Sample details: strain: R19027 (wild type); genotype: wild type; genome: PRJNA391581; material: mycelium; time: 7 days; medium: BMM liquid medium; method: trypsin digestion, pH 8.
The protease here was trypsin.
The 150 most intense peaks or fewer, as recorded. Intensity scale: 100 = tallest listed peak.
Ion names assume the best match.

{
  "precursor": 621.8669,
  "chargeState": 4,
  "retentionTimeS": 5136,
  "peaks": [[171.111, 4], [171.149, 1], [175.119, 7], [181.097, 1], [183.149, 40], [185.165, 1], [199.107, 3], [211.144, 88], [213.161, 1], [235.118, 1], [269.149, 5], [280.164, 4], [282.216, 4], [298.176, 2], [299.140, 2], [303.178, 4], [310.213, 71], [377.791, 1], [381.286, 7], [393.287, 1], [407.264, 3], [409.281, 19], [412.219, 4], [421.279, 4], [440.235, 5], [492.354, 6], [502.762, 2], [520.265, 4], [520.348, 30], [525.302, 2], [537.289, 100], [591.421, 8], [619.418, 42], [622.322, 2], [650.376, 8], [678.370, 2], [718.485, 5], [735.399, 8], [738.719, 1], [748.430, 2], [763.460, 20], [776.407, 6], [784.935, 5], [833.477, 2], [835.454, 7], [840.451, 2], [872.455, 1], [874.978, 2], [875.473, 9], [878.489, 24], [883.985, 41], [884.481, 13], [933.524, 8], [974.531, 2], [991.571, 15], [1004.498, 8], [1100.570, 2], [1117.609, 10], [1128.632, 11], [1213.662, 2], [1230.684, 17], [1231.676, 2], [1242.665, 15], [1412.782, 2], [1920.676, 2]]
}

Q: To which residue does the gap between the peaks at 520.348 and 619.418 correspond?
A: The spacing of 99.070 matches valine (V), whose residue mass is 99.068.

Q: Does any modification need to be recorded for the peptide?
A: No modifications to list.

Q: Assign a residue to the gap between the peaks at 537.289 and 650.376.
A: The gap is 113.087, which matches leucine or isoleucine (L/I), residue mass 113.084.

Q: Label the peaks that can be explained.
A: 175.119: y1 +R | 303.178: y2 +Q | 440.235: y3 +H | 537.289: y4 +P | 269.149: y4(2+) | 650.376: y5 +I | 763.460: y6 +L | 878.489: y7 +D | 991.571: y8 +L | 1128.632: y9 +H | 1242.665: y10 +N | 678.370: y11(2+) +L | 735.399: y12(2+) +N | 784.935: y13(2+) +V | 835.454: y14(2+) +T | 883.985: y15(2+) +P | 933.524: y16(2+) +V | 211.144: b2 +PL | 310.213: b3 +V | 407.264: b4 +P | 520.348: b5 +L | 619.418: b6 +V | 718.485: b7 +V | 520.265: y4-NH3 | 974.531: y8-NH3 | 874.978: y15-H2O(2+) | 875.473: y15-NH3(2+) | 183.149: a2 | 282.216: a3 | 492.354: a5 | 591.421: a6 | 171.111: internal PT-CO | 181.097: internal PT-H2O | 185.165: internal LV-CO | 199.107: internal PT | 213.161: internal LV | 235.118: internal PH | 280.164: internal VPT-H2O | 298.176: internal VPT | 409.281: internal VPLV | 412.219: internal PTVN | 525.302: internal PTVNL | 884.481: y15(2+) M+1

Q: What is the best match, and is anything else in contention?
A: PLVPLVVPTVNLNHLDLIPHQR [99%]

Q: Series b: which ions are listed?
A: b2, b3, b4, b5, b6 and b7.